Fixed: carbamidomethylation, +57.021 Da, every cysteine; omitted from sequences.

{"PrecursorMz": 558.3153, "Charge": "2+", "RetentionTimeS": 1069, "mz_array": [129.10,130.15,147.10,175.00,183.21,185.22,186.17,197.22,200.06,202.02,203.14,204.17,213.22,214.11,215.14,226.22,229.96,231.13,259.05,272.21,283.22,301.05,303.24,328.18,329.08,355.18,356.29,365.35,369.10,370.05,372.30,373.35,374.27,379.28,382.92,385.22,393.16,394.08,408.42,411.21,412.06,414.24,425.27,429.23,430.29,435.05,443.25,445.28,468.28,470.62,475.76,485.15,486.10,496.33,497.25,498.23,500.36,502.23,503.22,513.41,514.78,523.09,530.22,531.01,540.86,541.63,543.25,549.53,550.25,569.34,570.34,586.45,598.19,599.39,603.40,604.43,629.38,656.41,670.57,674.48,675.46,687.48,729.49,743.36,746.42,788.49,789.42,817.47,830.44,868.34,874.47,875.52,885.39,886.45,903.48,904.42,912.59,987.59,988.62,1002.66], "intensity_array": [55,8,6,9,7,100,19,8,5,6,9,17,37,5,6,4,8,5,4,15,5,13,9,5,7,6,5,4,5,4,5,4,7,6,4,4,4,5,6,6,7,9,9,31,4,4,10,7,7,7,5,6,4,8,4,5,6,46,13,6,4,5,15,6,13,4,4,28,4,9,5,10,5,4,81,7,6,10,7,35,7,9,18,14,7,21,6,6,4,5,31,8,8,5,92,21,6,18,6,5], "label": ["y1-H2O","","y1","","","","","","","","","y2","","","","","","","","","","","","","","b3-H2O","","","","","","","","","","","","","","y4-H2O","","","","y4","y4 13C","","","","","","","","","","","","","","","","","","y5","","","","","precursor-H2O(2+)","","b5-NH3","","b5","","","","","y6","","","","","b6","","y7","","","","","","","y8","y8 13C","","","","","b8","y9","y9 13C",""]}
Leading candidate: KLMNVTPQGK
Certainty: confident
Modifications: none; Theoretical neutral mass: 1114.6169 Da; Mass error: -0.7 ppm; Bonds covered: 8 of 9; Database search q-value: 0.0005; Observed mass: 1114.616 Da

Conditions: Sample: Methylorubrum extorquens PA1. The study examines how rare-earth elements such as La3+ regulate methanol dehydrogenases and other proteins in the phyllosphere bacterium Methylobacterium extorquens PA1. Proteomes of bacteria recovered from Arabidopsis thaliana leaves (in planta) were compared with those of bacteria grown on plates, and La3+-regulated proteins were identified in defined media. Sample details: strain: PA1; material: bacterial cells. The protease used was trypsin. The instrument was Orbitrap Fusion, and the fragmentation method was HCD. Low-resolution MS/MS; allow 0.5 m/z on fragment masses.